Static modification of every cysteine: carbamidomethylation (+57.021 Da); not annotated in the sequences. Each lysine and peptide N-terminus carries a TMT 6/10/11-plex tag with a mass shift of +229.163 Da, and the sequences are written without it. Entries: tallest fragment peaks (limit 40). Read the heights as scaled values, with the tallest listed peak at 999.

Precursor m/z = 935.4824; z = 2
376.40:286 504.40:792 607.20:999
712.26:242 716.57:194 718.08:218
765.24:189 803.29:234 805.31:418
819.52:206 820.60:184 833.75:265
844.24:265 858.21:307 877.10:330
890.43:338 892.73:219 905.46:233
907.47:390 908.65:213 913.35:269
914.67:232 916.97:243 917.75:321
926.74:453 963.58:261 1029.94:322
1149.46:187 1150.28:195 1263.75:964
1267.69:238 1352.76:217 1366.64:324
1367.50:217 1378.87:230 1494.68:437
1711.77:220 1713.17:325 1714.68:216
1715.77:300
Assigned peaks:
376.40	y1 +K
504.40	y2 +Q
716.57	y4 +LV
963.58	y6 +CS
1263.75	y8 +NW
1378.87	y9 +D
607.20	b3 +DFD
907.47	b5 +NW
1267.69	b8 +CSL
1366.64	b9 +V
1494.68	b10 +Q
890.43	b5-17
926.74	parent-18(2+)
908.65	b5 iso1
1367.50	b9 iso1
Peptide: DFDNWCSLVQK, 99%
Calculated monoisotopic mass: 1868.9497 Da | Precursor error: +0.3 ppm | Intensity explained: 50% | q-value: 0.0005 | Order taken from the database: D1-F2, N4-W5, C6-S7

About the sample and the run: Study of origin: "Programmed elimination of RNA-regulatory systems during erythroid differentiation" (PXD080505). The study covers Homo sapiens and Mus musculus. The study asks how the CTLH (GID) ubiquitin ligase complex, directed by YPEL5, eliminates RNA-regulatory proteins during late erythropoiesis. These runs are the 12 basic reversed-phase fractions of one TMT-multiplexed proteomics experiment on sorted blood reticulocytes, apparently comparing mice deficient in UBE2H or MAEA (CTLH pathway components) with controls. Sample details: material: sorted blood reticulocytes; method: TMT multiplexed, SPS-MS3 with FAIMS; fraction: BPRP fraction 11. The peptides come from proteins digested with trypsin. The fragments were produced by CID. Fragment masses are of low resolution, good to about 0.5 m/z.